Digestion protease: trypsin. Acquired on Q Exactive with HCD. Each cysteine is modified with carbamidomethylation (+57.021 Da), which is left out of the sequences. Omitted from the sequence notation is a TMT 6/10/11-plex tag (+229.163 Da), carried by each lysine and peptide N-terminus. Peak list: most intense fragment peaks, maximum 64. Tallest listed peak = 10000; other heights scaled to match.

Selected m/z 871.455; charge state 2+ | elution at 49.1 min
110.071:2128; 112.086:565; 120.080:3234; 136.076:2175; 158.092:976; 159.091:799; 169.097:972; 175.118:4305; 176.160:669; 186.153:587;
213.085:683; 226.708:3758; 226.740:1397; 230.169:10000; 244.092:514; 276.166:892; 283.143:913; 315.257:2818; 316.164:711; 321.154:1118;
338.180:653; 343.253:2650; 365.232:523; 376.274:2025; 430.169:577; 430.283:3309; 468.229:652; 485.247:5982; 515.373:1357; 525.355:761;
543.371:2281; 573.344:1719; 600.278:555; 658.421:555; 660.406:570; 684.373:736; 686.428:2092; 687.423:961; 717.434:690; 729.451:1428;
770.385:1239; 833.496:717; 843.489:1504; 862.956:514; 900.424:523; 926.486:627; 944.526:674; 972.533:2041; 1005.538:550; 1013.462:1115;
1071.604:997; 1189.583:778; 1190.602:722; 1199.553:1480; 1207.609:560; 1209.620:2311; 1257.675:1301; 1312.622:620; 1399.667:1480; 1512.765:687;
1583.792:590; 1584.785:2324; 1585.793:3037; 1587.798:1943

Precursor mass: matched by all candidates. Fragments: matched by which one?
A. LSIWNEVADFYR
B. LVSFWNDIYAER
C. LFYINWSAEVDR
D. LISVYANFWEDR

Best fit: A
b and y ions matched to peaks: 17 for A, 3 for B, 3 for C and 6 for D.

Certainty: secure
Ion assignments: imm. R-NH3 at 112.086, imm. F at 120.080, imm. Y at 136.076, y1-NH3 at 158.092, imm. W at 159.091, y1 at 175.118, cleaved tag at 230.169, internal NE at 244.092, a1 at 315.257, y2-NH3 at 321.154, y2 at 338.180, b1 at 343.253, internal WNE at 430.169, b2 at 430.283, y3-NH3 at 468.229, y3 at 485.247, a3 at 515.373, b3-H2O at 525.355, b3 at 543.371, y4 at 600.278, b4 at 729.451, y6 at 770.385, b5 at 843.489, precursor-NH3(2+) at 862.956, a6 at 944.526, b6 at 972.533, y8 at 1013.462, b7 at 1071.604, y9 at 1199.553, b9 at 1257.675, y10 at 1312.622, y11 at 1399.667